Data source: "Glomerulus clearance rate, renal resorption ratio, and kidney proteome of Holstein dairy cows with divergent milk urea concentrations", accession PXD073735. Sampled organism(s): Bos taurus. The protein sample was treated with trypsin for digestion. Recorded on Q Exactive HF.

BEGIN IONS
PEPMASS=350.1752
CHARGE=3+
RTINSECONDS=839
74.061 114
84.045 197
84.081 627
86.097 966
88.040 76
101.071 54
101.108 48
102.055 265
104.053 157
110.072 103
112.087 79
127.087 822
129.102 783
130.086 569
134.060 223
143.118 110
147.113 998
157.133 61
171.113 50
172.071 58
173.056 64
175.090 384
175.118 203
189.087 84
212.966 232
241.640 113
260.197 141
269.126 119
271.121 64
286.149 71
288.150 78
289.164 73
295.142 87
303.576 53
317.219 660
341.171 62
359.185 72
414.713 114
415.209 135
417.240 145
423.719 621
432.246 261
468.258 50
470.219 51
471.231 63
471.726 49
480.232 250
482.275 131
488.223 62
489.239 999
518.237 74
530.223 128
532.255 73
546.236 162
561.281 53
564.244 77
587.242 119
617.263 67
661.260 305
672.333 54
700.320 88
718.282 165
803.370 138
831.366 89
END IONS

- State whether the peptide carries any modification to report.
  Yes. What should be reported: deamidation on N6.

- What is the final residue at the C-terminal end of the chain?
  Lysine (K).

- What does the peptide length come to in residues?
  9 residues long.

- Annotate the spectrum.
  489.239: y8++; 147.113: y1; 86.097: L/I immonium; 129.102: y1-H2O; 317.219: y3; 84.081: K-NH3 immonium; 423.719: y7++; 130.086: y1-NH3; 175.090: a2; 102.055: E immonium; 432.246: y4; 480.232: y8-H2O++; 84.045: E-H2O immonium; 546.236: internal-MREE; 104.053: M immonium; 260.197: y2; 415.209: y7-NH3++; 530.223: internal-REEN[+0.9840]; 74.061: y1++; 414.713: y7-H2O++; 143.118: internal-GL-CO; 112.087: R-NH3 immonium; 288.150: internal-MR; 359.185: b3; 286.149: internal-RE; 617.263: b5; 173.056: internal-N[+0.9840]G; 341.171: b3-H2O; 488.223: b4; 672.333: y6-H2O; 561.281: y5; 470.219: b4-H2O; 171.113: internal-GL; 101.108: K immonium

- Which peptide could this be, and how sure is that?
  1. AMREEN[+0.9840]GLK (prob. 0.99)

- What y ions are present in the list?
  y1, y2, y3, y4, y5, y7 and y8.

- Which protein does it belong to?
  Glutamine synthetase (GLUL, P15103), residues 260 to 268.

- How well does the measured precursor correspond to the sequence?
  Calculated m/z: 350.1746; error: +1.8 ppm.